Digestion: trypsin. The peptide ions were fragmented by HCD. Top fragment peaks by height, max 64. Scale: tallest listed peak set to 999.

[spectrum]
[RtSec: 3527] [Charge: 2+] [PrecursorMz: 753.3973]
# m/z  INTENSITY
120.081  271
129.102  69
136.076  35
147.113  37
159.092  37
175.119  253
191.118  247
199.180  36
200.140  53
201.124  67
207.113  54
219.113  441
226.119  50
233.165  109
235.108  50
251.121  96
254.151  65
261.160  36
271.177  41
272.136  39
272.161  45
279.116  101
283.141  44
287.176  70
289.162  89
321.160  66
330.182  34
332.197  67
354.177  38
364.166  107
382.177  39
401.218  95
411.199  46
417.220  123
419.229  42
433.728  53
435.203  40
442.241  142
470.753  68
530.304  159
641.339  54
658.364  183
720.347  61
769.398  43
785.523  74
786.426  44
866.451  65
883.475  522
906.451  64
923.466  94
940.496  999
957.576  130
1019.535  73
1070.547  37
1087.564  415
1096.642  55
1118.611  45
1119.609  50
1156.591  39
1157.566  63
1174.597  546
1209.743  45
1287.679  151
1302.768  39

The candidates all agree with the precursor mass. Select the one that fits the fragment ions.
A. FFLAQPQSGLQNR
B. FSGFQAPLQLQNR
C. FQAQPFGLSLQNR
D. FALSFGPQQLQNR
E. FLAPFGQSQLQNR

D, i.e. FALSFGPQQLQNR. Matched b and y ions stand at 4 for A, 6 for B, 4 for C, 16 for D and 8 for E.

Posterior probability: 99%
Assigned peaks: 120.081 -> imm. F, 175.119 -> y1, 191.118 -> a2, 201.124 -> int(LS), 207.113 -> int(SF-CO), 219.113 -> b2, 226.119 -> int(PQ), 235.108 -> int(SF), 254.151 -> int(ALS-H2O), 272.136 -> y2-NH3, 272.161 -> int(ALS), 283.141 -> int(GPQ), 289.162 -> y2, 332.197 -> b3, 354.177 -> int(PQQ), 401.218 -> b4-H2O, 411.199 -> int(GPQQ), 417.220 -> y3, 419.229 -> b4, 433.728 -> y7-NH3++, 442.241 -> y7++, 470.753 -> y8++, 530.304 -> y4, 641.339 -> y5-NH3, 658.364 -> y5, 769.398 -> y6-NH3, 786.426 -> y6, 866.451 -> y7-NH3, 883.475 -> y7, 923.466 -> y8-NH3, 940.496 -> y8, 1070.547 -> y9-NH3, 1087.564 -> y9, 1156.591 -> y10-H2O, 1157.566 -> y10-NH3, 1174.597 -> y10, 1287.679 -> y11